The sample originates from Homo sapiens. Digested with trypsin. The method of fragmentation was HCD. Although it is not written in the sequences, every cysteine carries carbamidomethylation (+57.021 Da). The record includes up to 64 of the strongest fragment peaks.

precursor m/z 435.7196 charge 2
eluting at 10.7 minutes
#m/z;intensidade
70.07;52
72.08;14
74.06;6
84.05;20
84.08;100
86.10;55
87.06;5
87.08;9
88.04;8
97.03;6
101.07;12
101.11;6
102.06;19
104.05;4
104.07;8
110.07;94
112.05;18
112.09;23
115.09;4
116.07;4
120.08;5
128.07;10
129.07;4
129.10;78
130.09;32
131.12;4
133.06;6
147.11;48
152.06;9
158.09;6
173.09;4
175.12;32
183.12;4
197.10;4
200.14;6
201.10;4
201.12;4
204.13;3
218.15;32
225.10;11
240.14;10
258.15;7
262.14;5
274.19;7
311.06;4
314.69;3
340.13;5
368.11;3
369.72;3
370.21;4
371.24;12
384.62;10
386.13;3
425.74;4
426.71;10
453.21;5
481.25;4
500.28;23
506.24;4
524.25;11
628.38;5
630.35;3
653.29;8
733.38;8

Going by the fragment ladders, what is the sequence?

The neutral mass of the precursor (m/z 435.7196, 2+) is 869.425 Da.

Stepping through the y ions from the C-terminus, beginning from water plus a proton (19.018):
y1 147.11: +128.09 = K
y2 218.15: +71.04 = A
y ion 733.38: +515.23 = a gap (residues unknown)
Gap from the last y ion to MH+: 137.05 = H

We read the b series from the N-terminus, starting from a proton (1.007):
b2 225.10: +224.09 = a gap that may be H + S (this step gives no order)
b3 340.13: +115.03 = D
b4 453.21: +113.08 = L/I
b5 524.25: +71.04 = A
b6 653.29: +129.04 = E
(MH+ - H2O) less the final b ion: 199.13 = a gap that may be A + K (this step gives no order)

The complement of y 733.38 lies 87.04 from b 225.10: S

Result: HSDLAEAK, 869.424 Da (calculated). The steps do not tell L from I, so the letters chosen there are not shown by the ladders.

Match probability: 99%
Labelled peaks: 84.05 Imm-E-H2O; 84.08 Imm-K-NH3; 86.10 Imm-L/I; 88.04 Imm-D; 101.11 Imm-K; 102.06 Imm-E; 110.07 Imm-H; 129.10 y1-H2O; 130.09 y1-NH3; 147.11 y1; 197.10 a2; 200.14 y2-H2O; 201.12 y2-NH3; 218.15 y2; 225.10 b2; 340.13 b3; 426.71 precursor-H2O++; 453.21 b4; 506.24 b5-H2O; 524.25 b5; 653.29 b6; 733.38 y7